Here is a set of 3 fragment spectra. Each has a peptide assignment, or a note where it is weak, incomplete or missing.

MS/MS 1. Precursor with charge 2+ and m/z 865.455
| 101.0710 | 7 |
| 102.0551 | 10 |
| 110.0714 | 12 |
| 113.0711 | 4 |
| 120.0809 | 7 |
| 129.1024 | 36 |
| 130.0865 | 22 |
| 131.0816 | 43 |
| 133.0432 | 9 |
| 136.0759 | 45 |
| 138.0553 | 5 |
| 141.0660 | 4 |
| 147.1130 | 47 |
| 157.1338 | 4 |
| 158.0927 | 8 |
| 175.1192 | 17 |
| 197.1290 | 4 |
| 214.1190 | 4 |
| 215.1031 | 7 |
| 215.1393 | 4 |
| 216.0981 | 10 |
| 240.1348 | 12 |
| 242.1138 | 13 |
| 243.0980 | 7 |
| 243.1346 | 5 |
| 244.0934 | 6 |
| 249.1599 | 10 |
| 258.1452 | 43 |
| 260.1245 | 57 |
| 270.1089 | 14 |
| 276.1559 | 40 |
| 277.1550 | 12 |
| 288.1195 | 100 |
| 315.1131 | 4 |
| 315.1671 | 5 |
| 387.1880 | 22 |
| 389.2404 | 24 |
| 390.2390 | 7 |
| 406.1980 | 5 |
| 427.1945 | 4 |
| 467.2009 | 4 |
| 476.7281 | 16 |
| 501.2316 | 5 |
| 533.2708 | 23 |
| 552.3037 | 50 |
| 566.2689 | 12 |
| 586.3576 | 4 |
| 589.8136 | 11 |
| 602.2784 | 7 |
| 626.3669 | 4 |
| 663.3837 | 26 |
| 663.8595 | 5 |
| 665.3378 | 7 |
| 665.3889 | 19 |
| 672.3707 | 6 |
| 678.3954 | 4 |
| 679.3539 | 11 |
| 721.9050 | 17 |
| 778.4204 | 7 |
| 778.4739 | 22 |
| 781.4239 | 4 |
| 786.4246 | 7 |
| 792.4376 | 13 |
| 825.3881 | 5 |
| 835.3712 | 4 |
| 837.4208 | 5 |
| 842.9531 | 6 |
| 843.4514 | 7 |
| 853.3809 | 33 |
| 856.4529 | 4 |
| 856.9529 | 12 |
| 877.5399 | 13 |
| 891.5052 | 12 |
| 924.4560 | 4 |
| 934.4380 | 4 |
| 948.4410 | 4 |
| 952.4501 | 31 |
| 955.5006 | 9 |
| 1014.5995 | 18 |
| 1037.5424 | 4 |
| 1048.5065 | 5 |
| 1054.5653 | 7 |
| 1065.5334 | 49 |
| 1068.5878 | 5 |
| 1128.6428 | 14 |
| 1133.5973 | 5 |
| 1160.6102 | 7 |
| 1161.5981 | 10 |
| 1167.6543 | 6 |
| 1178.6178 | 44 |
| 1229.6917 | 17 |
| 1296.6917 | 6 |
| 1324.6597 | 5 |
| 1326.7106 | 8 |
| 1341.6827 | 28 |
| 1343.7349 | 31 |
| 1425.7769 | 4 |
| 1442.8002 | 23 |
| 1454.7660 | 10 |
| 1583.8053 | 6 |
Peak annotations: 102.0551 Imm-E | 110.0714 Imm-H | 129.1024 y_1-H2O | 130.0865 y_1-NH3 | 131.0816 a_1 | 136.0759 Imm-Y | 147.1130 y_1 | 214.1190 internal VN | 215.1393 internal IE-CO | 216.0981 internal NT | 243.1346 internal IE | 249.1599 internal IY-CO | 258.1452 y_2-H2O | 260.1245 a_2 | 270.1089 b_2-H2O | 276.1559 y_2 | 277.1550 internal IY | 288.1195 b_2 | 315.1671 internal VNT | 387.1880 b_3 | 389.2404 y_3 | 390.2390 internal LIY | 406.1980 internal YIE | 427.1945 b_7++ | 467.2009 internal NTNH | 476.7281 b_8++ | 501.2316 b_4 | 533.2708 b_9++ | 552.3037 y_4 | 589.8136 b_10++ | 602.2784 b_5 | 663.8595 y_11-NH3++ | 665.3889 y_5 | 672.3707 y_11++ | 721.9050 y_12++ | 778.4739 y_6 | 786.4246 y_13++ | 825.3881 a_7 | 835.3712 b_7-H2O | 853.3809 b_7 | 856.4529 p-H2O++ | 856.9529 p-NH3++ | 877.5399 y_7 | 924.4560 a_8 | 934.4380 b_8-H2O | 952.4501 b_8 | 1014.5995 y_8 | 1037.5424 a_9 | 1048.5065 b_9-NH3 | 1065.5334 b_9 | 1128.6428 y_9 | 1160.6102 b_10-H2O | 1161.5981 b_10-NH3 | 1178.6178 b_10 | 1229.6917 y_10 | 1324.6597 b_11-NH3 | 1326.7106 y_11-NH3 | 1341.6827 b_11 | 1343.7349 y_11 | 1425.7769 y_12-NH3 | 1442.8002 y_12 | 1454.7660 b_12 | 1583.8053 b_13
Proposed peptide: (cam)-TEVNTNHVLIYIEK
Estimated probability: 50%
Also possible: TE(cam)VNTNHVLIYIEK (25%)
The fragments leave the site open.

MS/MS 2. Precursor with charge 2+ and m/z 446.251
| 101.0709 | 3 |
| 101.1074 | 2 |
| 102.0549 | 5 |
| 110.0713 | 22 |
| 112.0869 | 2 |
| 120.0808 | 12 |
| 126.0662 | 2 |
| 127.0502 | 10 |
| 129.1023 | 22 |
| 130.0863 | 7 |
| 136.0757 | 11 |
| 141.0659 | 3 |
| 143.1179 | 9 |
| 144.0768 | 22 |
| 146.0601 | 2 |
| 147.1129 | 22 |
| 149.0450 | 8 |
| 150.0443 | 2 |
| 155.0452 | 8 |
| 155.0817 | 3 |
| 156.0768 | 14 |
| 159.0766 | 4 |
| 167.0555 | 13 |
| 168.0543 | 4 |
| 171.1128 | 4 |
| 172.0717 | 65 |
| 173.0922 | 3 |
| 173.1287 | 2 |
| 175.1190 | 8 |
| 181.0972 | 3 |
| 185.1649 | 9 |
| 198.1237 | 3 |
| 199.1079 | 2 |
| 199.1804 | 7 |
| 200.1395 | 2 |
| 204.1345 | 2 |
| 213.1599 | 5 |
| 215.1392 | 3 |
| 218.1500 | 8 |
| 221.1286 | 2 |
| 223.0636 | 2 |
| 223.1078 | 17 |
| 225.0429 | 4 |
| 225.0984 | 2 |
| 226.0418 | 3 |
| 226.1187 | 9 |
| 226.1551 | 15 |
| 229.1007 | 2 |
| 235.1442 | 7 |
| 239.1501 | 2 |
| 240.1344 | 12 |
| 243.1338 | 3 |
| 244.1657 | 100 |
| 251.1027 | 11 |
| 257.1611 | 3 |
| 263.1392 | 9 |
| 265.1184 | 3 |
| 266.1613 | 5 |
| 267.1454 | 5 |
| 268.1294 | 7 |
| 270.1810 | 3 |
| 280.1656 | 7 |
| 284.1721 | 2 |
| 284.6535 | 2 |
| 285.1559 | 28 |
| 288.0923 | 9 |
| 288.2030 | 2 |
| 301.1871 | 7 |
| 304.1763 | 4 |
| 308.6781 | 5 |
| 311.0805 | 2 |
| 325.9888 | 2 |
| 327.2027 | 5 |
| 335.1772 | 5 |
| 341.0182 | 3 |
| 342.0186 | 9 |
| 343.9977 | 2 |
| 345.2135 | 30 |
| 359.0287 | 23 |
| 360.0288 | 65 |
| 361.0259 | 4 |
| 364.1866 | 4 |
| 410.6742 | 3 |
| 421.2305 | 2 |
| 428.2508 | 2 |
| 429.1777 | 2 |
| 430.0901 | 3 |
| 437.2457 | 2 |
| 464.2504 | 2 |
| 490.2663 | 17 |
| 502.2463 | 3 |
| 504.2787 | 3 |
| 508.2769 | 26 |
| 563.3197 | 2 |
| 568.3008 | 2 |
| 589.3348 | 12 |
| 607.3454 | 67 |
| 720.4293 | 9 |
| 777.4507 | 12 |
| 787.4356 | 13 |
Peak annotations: 101.1074 Imm-K | 129.1023 y_1-H2O | 130.0863 y_1-NH3 | 136.0757 Imm-Y | 143.1179 internal GI-CO | 144.0768 a_2 | 147.1129 y_1 | 155.0452 b_2-NH3 | 171.1128 internal GI | 172.0717 b_2 | 181.0972 internal TP-H2O | 185.1649 internal IV-CO | 199.1079 internal TP | 213.1599 internal IV | 226.1551 y_2-H2O | 235.1442 internal VY-CO | 244.1657 y_2 | 257.1611 a_3 | 263.1392 internal VY | 265.1184 internal YT | 267.1454 b_3-H2O | 268.1294 b_3-NH3 | 270.1810 internal GIV | 285.1559 b_3 | 304.1763 y_5++ | 327.2027 y_3-H2O | 345.2135 y_3 | 364.1866 internal VYT | 437.2457 p-H2O++ | 490.2663 y_4-H2O | 508.2769 y_4 | 589.3348 y_5-H2O | 607.3454 y_5 | 720.4293 y_6 | 777.4507 y_7
Proposed peptide: NGIVYTPK
Estimated probability: 99%
Also possible: -

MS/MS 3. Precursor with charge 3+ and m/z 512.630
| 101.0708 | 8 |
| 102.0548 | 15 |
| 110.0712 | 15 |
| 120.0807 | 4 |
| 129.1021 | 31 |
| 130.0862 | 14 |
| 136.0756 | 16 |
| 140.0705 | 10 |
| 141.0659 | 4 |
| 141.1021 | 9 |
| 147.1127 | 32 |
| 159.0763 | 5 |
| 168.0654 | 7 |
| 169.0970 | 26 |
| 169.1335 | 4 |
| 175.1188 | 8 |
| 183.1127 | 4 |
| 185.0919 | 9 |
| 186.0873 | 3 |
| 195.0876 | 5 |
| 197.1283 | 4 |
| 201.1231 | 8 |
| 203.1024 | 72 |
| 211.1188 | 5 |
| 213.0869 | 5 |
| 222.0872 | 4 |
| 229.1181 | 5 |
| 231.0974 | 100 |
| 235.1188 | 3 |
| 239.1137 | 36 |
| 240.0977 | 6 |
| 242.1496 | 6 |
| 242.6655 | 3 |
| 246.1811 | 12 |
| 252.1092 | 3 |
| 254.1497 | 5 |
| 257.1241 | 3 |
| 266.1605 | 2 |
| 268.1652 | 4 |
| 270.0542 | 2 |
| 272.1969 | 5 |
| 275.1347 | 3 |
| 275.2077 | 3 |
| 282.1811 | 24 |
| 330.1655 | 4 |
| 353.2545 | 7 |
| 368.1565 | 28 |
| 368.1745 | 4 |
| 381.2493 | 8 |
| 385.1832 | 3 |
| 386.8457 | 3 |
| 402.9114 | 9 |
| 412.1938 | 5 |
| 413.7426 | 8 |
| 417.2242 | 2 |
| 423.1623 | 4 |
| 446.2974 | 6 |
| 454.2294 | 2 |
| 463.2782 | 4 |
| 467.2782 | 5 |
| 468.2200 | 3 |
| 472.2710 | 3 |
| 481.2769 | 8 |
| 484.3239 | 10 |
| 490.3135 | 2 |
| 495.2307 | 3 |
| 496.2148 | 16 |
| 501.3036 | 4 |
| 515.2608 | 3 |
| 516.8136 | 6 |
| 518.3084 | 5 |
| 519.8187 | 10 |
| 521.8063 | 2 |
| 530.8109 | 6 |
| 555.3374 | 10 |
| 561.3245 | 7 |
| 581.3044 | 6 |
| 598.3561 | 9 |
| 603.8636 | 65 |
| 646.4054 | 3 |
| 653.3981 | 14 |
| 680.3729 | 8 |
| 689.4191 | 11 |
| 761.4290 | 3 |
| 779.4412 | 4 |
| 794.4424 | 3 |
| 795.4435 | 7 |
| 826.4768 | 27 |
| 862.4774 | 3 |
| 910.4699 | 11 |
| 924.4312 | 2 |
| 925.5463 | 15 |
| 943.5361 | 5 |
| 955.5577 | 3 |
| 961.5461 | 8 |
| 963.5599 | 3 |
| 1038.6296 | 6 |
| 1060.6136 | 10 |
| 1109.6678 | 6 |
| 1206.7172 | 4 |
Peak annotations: 102.0548 Imm-E | 110.0712 Imm-H | 129.1021 y_1-H2O | 130.0862 y_1-NH3 | 141.1021 internal PA-CO | 147.1127 y_1 | 169.0970 internal PA | 169.1335 internal VP-CO | 183.1127 internal TV-H2O | 197.1283 internal VP | 201.1231 internal TV | 203.1024 a_2 | 213.0869 b_2-H2O | 229.1181 internal EV | 231.0974 b_2 | 246.1811 y_2 | 266.1605 internal HK | 268.1652 internal VPA | 282.1811 internal PAL | 330.1655 b_3 | 381.2493 internal VPAL | 402.9114 y_11+++ | 413.7426 y_7++ | 446.2974 y_4 | 463.2782 y_8++ | 518.3084 internal PALVH | 519.8187 y_9++ | 555.3374 y_10++ | 561.3245 y_5 | 603.8636 y_11++ | 646.4054 internal PALVHK | 653.3981 y_12++ | 689.4191 y_6 | 826.4768 y_7 | 925.5463 y_8 | 1038.6296 y_9 | 1109.6678 y_10 | 1206.7172 y_11
Proposed peptide: TEVPALVHKDTVVK
Estimated probability: 99%
Also possible: -

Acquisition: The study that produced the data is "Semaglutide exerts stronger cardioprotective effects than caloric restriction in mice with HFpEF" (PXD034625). The specimen is from Mus musculus. Proteins were digested with trypsin. Which fragmentation method? HCD.